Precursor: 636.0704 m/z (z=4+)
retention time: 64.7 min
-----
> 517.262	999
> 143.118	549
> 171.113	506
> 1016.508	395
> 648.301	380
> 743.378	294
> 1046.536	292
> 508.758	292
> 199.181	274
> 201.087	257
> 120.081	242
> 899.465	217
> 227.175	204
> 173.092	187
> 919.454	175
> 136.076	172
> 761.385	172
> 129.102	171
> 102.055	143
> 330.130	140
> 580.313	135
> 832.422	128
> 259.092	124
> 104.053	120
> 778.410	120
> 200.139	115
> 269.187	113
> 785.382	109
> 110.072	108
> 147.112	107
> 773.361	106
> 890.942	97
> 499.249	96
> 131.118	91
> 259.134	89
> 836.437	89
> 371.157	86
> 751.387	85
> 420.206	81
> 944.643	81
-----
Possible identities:
  VAEEAEEIHFKELPSAIMPGSEK (0.90)
Molecular formula: C112H177N27O38S
Precursor error: +2.2 ppm
Neutral mass: 2540.252 Da
Annotation:
-----
> 517.262	999 <y(5)>
> 143.118	549 <a(2)>
> 171.113	506 <b(2)>
> 1016.508	395 <y(10)>
> 648.301	380 <y(6)>
> 743.378	294 <y(7)-H2O>
> 1046.536	292 <none>
> 508.758	292 <y(10)^2>
> 199.181	274 <none>
> 201.087	257 <internal AE>
> 120.081	242 <immonium F>
> 899.465	217 <none>
> 227.175	204 <none>
> 173.092	187 <y(3)-H2O^2>
> 919.454	175 <y(9)>
> 136.076	172 <none>
> 761.385	172 <y(7)>
> 129.102	171 <y(1)-H2O>
> 102.055	143 <immonium E>
> 330.130	140 <internal AEE>
> 580.313	135 <none>
> 832.422	128 <y(8)>
> 259.092	124 <internal EE>
> 104.053	120 <immonium M>
> 778.410	120 <none>
> 200.139	115 <none>
> 269.187	113 <none>
> 785.382	109 <none>
> 110.072	108 <immonium H>
> 147.112	107 <y(1)>
> 773.361	106 <none>
> 890.942	97 <b(16)^2>
> 499.249	96 <y(5)-H2O>
> 131.118	91 <none>
> 259.134	89 <y(5)^2>
> 836.437	89 <none>
> 371.157	86 <internal PGSE>
> 751.387	85 <none>
> 420.206	81 <y(4)>
> 944.643	81 <none>
-----

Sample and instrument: Sampled organism(s): Homo sapiens. The enzyme used for digestion was trypsin. MS2 fragmentation method: HCD.